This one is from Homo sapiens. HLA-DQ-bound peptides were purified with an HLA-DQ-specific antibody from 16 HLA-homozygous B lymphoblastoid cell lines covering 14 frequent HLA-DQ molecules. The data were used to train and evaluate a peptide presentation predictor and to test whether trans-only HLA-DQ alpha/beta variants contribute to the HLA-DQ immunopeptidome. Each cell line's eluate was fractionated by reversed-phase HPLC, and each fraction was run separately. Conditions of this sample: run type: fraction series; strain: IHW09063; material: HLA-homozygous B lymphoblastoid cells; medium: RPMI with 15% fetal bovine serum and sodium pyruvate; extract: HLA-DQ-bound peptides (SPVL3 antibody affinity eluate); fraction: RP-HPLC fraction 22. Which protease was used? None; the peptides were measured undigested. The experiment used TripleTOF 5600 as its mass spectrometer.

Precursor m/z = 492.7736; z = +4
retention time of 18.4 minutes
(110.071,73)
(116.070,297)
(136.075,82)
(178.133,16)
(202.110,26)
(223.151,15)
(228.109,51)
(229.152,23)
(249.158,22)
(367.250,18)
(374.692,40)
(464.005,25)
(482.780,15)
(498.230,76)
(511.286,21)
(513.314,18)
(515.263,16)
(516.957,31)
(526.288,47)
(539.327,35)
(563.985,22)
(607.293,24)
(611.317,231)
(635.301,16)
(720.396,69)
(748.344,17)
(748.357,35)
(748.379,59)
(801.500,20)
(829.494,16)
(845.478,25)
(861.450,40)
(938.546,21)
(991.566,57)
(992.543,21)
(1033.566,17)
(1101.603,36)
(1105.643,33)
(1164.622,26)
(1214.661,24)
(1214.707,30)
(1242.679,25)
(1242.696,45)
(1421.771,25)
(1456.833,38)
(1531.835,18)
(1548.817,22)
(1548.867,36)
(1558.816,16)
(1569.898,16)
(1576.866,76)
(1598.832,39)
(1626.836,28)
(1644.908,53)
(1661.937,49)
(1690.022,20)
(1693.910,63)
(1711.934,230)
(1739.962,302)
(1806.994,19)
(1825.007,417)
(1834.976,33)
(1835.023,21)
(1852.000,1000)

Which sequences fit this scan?
LPREDHLFRKFHYLP
Estimated probability: 0.99
Not ruled out: n/a

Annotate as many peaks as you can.
116.07 y1; 229.15 y2; 367.25 b3; 611.32 b5; 748.38 b6; 374.69 b6++; 861.45 b7; 1164.62 b9; 720.40 b11++; 1576.87 b12; 526.29 b12+++; 1739.96 b13; 1421.77 b11-H2O; 1558.82 b12-H2O; 1834.98 b14-H2O; 1548.87 a12; 1711.93 a13; 498.23 int PRED; 110.07 immonium H; 136.08 immonium Y

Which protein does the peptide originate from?
HLA class II histocompatibility antigen, DR alpha chain (HLA-DRA, P01903), residues 163 to 177.

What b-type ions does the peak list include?
b3, b5, b6, b7, b9, b11, b12 and b13.

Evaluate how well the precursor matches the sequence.
Compared with the calculated m/z (492.7705), the error amounts to +6.2 ppm.

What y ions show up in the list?
y1 and y2.